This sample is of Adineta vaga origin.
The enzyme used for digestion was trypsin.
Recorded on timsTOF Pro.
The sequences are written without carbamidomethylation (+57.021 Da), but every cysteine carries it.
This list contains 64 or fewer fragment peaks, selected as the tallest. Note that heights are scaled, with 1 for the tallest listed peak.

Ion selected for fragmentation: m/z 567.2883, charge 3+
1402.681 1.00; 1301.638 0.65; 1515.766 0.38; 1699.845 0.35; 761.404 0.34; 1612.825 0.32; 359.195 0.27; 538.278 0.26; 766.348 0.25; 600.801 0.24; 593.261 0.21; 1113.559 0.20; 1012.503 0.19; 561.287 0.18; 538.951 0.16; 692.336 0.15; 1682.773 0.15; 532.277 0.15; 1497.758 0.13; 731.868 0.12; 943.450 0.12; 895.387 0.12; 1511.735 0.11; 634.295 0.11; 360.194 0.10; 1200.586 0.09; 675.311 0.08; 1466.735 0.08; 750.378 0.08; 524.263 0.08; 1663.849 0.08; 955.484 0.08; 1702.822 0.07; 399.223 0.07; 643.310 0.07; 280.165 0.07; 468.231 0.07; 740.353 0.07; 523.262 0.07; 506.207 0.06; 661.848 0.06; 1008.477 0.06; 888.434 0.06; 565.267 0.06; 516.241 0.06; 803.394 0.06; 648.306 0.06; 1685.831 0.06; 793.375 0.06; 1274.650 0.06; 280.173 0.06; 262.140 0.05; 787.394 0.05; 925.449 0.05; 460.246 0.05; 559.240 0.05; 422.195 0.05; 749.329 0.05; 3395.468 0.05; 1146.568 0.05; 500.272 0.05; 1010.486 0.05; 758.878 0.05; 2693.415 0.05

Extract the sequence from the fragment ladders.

The precursor at m/z 567.2883 with charge 3+ has a neutral mass of 1698.843 Da.

The y-ion series, read from the C-terminus, with a start of 19.018 (water plus a proton):
y2 262.140: +243.122 = a gap that may be D + K, or R + S (this step gives no order)
y3 359.195: +97.055 = P
y4 460.246: +101.051 = T
y5 561.287: +101.041 = T
y7 761.404: +200.117 = a gap that may be L/I + S, or T + V (this step gives no order)
y9 955.484: +194.080 = a gap that may be G + H (this step gives no order)
y10 1012.503: +57.019 = G
y11 1113.559: +101.056 = T
y12 1200.586: +87.027 = S
y13 1301.638: +101.052 = T
y14 1402.681: +101.043 = T
y15 1515.766: +113.085 = L/I
y16 1612.825: +97.059 = P
From the final y ion to the whole peptide (MH+): 87.03 = S

b ladder, read from the N-terminal end, beginning with a proton (1.007):
b ion 399.223: +398.216 = an open gap
b ion 500.272: +101.049 = T

Sequence with mass gaps: SPLTTSTG<gap 194.080><gap 200.117>TTP<gap 243.122>. Any L could be I.

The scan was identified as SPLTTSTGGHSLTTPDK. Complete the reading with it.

194.080 Da is GH, whose residues add up to 194.080.
200.117 Da is SL, whose residues add up to 200.116.
243.122 Da is DK, whose residues add up to 243.122.
Peptide mass: 1698.842 Da (calculated).

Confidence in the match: 99%
Labelled peaks:
262.140  y2+
280.165  b3-H2O+
359.195  y3+
399.223  b4+
460.246  y4+
468.231  y14+++
500.272  b5+
538.278  y16+++
561.287  y5+
600.801  y12++
761.404  y7+
955.484  y9+
1008.477  b11-H2O+
1012.503  y10+
1113.559  y11+
1200.586  y12+
1301.638  y13+
1402.681  y14+
1497.758  y15-H2O+
1515.766  y15+
1612.825  y16+
1699.845  precursor+